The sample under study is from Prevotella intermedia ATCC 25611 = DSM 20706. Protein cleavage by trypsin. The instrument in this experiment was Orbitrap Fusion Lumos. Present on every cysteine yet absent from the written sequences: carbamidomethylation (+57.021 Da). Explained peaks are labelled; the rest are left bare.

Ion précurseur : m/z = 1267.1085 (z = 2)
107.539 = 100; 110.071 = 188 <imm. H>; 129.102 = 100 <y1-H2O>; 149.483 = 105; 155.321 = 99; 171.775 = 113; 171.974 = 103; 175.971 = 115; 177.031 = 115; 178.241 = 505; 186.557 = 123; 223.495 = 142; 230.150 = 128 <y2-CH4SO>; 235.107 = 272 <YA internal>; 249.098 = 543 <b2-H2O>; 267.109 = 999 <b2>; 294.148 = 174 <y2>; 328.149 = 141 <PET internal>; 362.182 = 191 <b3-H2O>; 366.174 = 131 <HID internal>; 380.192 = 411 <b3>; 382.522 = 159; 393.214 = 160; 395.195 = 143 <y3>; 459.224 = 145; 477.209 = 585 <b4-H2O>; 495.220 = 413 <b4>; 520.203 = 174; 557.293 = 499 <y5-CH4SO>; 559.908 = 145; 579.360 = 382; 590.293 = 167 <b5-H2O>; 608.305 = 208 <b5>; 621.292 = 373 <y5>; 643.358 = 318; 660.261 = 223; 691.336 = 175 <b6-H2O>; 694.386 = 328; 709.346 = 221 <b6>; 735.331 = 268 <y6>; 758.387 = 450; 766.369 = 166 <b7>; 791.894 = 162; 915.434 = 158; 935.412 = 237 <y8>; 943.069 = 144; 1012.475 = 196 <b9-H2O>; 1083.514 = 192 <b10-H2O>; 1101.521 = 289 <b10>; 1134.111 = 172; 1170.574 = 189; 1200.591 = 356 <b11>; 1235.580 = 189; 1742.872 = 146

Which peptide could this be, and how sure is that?
1) EHIDLTGTYAVVGEIAENPETM(ox)K 99%

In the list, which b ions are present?
b2, b3, b4, b5, b6, b7, b10 and b11.

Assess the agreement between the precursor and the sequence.
Expected m/z 1267.1100; deviation -1.2 ppm.

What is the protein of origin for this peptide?
Osmotically inducible protein C (CTM50_02405, A0A2D3NL91), residues 65 to 87 (shared; other genes: 2).

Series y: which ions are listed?
y2, y3, y5, y6 and y8.